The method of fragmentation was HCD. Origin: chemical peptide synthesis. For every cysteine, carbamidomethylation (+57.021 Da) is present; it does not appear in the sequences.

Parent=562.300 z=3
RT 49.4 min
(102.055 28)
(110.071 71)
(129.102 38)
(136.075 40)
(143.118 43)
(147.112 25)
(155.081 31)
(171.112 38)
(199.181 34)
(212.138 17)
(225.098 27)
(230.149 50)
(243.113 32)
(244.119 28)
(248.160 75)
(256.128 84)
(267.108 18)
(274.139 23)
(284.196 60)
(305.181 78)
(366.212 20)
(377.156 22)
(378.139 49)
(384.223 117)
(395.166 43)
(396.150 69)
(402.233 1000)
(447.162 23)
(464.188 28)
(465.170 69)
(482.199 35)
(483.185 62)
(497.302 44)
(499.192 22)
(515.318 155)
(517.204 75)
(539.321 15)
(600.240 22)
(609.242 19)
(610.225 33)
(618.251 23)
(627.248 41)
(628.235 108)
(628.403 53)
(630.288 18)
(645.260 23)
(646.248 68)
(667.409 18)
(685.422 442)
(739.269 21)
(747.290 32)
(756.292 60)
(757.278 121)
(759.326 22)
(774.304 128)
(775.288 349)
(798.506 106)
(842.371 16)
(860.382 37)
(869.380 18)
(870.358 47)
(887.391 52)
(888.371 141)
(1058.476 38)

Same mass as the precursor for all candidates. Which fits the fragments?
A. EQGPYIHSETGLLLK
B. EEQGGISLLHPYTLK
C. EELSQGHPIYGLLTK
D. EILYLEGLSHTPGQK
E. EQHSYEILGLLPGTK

(E)

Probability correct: 95%
Peak labels: 147.112: y1 | 248.160: y2 | 305.181: y3 | 402.233: y4 | 515.318: y5 | 628.403: y6 | 685.422: y7 | 798.506: y8 | 395.166: b3 | 482.199: b4 | 645.260: b5 | 774.304: b6 | 887.391: b7 | 129.102: y1-18 | 230.149: y2-18 | 384.223: y4-18 | 497.302: y5-18 | 667.409: y7-18 | 377.156: b3-18 | 378.139: b3-17 | 464.188: b4-18 | 465.170: b4-17 | 627.248: b5-18 | 628.235: b5-17 | 756.292: b6-18 | 757.278: b6-17 | 869.380: b7-18 | 870.358: b7-17 | 102.055: a1 | 143.118: internal-LG-28 | 155.081: internal-PG | 171.112: internal-LG | 225.098: internal-HS | 256.128: internal-PGT | 284.196: internal-ILG | 517.204: internal-HSYE | 110.071: imm(H) | 136.075: imm(Y)